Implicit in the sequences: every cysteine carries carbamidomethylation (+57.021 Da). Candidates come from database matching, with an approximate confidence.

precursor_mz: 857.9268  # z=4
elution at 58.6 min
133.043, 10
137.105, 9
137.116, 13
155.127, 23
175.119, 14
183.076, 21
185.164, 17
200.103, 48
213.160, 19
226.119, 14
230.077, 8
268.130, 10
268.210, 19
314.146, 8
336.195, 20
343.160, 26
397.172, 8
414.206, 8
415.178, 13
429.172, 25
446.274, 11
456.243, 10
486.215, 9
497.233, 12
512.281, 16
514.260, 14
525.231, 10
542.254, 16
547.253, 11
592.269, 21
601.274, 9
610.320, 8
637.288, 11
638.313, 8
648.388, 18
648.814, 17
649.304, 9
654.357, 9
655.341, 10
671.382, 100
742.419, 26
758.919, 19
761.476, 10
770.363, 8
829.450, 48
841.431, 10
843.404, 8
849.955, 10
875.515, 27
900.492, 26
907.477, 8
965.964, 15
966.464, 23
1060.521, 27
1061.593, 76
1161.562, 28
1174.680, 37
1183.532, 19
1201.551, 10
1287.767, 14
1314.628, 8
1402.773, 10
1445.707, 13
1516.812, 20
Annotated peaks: 175.119 = y(1), 446.274 = y(4), 671.382 = y(6), 336.195 = y(6)²⁺, 742.419 = y(7), 829.450 = y(8), 900.492 = y(9), 1060.521 = y(10), 1161.562 = y(11), 1445.707 = y(15), 965.964 = y(20)²⁺, 213.160 = b(2), 547.253 = b(5), 843.404 = b(8), 1201.551 = b(12), 1314.628 = b(13), 654.357 = y(6)-NH3, 1183.532 = b(12)-H2O, 185.164 = a(2), 486.215 = int(PSTEA), 133.043 = imm C(cam), 966.464 = y(20)²⁺ isotope
Best match: VLSSCPQAGEATLLAPSTEAGGGLTCASAPQGTLR
ID confidence: probable, 90%
Modified residues: only the fixed ones
Chemical formula: C142H238N42O52S2
Theoretical neutral mass: 3427.6712 Da
Precursor mass error: +2.0 ppm
Matched intensity: 40%
From protein: DNA-directed RNA polymerase I subunit RPA34 (POLR1G, O15446)
Location: 82-116
Measured neutral mass: 3427.678 Da
Order taken from the database: V1-L2, S3-C5, P6-A8, G9-T12, L14-A15, P16-A20, G21-L24, P30-Q31, G32-L34

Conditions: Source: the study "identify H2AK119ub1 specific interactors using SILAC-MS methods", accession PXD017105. Sample: Homo sapiens. Sample details: strain: HEK293T; material: nuclear extract pull-down; extract: mononucleosome pull-down, in-gel digest; bait: H2AK119ub1 mononucleosome and unmodified H2A mononucleosome mixed. Digest: trypsin. Fragment spectra were generated by HCD and measured on Q Exactive.